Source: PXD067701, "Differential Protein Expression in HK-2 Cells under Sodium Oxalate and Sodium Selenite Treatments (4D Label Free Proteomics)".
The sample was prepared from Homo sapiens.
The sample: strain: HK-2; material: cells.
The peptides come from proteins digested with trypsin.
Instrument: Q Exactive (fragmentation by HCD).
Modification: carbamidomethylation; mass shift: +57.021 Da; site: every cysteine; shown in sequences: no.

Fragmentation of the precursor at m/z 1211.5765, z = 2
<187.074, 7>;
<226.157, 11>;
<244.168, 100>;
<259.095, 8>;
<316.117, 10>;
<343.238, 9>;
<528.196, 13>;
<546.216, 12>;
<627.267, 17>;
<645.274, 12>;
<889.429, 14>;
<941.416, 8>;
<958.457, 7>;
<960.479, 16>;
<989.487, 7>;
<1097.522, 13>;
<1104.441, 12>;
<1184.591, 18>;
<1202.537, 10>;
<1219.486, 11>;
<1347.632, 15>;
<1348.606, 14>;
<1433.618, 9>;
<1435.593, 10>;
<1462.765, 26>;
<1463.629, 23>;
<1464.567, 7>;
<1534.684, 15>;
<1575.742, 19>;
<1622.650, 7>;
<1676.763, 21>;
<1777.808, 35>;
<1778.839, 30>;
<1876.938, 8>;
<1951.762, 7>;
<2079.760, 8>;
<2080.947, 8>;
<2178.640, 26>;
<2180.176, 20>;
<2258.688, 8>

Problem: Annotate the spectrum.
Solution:
b2 187.074
y2-H2O 226.157
y2 244.168
internal EE 259.095
b3 316.117
y3 343.238
b5-H2O 528.196
b6-H2O 627.267
b6 645.274
y15++ 889.429
y8 960.479
y17++ 989.487
y9 1097.522
y10 1184.591
precursor-H2O++ 1202.537
y11 1347.632
y13 1575.742
b14 1622.650
y14 1676.763
y15 1777.808
y16 1876.938

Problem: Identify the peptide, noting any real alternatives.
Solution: GEEETVTTLDYSHCSLEQVPK, very strong

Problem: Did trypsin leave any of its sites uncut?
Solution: Count: 0.

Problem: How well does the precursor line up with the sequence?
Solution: The deviation from the calculated m/z of 1211.5576 is +15.6 ppm.

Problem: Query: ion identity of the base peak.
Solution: The ion y2 gives the peak at m/z 244.168; it corresponds to the last 2 residues (PK), charge 1+.

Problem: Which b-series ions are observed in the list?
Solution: b2, b3, b6 and b14.